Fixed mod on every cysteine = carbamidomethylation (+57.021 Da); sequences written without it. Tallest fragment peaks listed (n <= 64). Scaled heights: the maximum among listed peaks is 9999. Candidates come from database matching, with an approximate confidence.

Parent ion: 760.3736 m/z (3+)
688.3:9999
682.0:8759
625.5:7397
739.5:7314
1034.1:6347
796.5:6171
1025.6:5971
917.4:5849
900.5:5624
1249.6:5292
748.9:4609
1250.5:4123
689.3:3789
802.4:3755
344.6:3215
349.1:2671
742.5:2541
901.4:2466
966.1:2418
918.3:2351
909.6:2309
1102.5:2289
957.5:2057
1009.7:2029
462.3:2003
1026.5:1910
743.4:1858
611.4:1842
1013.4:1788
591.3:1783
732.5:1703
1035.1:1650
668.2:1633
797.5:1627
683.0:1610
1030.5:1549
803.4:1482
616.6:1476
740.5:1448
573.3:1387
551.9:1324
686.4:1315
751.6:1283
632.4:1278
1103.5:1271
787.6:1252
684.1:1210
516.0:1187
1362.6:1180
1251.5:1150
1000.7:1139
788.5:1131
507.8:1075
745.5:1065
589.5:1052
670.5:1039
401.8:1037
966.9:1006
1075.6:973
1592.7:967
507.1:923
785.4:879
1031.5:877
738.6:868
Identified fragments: y3 +SSR = 349.1, y4 +I = 462.3, y5 +E = 591.3, y6 +P = 688.3, y7 +N = 802.4, y7²⁺ = 401.8, y8 +D = 917.4, y9 +I = 1030.5, y9²⁺ = 516.0, y10²⁺ +F = 589.5, y13 +HDY = 1592.7, y17²⁺ = 1034.1, b9 = 1102.5, b9²⁺ = 551.9, b10 +F = 1249.6, b10²⁺ = 625.5, b11 +I = 1362.6, b11²⁺ = 682.0, b12²⁺ +D = 739.5, b13²⁺ +N = 796.5, b15²⁺ +PE = 909.6, b16²⁺ +I = 966.1, b17²⁺ +S = 1009.7, y5-H2O = 573.3, y9-NH3 = 1013.4, b15-H2O²⁺ = 900.5, y6 13C = 689.3, y7 13C = 803.4, y8 13C = 918.3, y9 13C = 1031.5, b9 13C = 1103.5, b10 13C = 1250.5
Possible identities:
1. LVMETIHDYFIDNPEISSR [almost certain]
Modifications: none
Chemical formula: C101H155N25O33S
Matched intensity: 66%
Cleavages seen: 11 of 18
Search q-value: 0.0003
Residues the ladder does not order: L1-V2, M3-I6, H7-Y9, S18-R19

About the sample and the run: Conditions of this sample: run type: standard; material: synthetic tryptic peptide pool. Instrument and fragmentation method: Orbitrap Fusion ETD, CID. Low-resolution MS/MS; allow 0.5 m/z on fragment masses. Source: synthetic peptides.